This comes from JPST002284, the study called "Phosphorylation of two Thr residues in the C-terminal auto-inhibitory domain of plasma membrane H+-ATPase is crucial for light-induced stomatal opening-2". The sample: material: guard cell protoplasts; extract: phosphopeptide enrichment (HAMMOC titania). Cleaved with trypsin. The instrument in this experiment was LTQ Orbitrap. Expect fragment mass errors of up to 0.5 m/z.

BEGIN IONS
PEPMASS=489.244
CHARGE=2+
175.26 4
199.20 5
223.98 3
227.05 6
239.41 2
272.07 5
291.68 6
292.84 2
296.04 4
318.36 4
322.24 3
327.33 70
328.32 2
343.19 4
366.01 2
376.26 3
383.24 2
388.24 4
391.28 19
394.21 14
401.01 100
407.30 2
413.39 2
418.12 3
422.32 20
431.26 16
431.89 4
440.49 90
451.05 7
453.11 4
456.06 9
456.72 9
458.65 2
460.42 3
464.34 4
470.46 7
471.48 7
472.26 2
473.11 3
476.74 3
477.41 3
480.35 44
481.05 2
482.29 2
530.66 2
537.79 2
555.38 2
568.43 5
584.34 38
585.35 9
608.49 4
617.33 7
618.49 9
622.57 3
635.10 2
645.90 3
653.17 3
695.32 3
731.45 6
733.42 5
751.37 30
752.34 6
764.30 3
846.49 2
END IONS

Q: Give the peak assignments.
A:
* 440.49 = precursor-H3PO4++
* 327.33 = y7-H3PO4++
* 480.35 = precursor-H2O++
* 584.34 = y6
* 751.37 = y7
* 394.21 = b3
* 585.35 = y6 iso1
* 617.33 = b6-H2O
* 752.34 = y7 iso1
* 199.20 = a2
* 733.42 = y7-H2O
* 608.49 = b7-H3PO4
* 343.19 = y3
* 175.26 = y1
* 846.49 = y8-H2O

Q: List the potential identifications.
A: LLS(+79.97)PGSAPR (prob. 99%)

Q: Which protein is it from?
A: (thale cress) hypothetical protein (At1g27850, A0A7G2DTM2), residues 363 to 371; number of other genes with the same peptide: 3.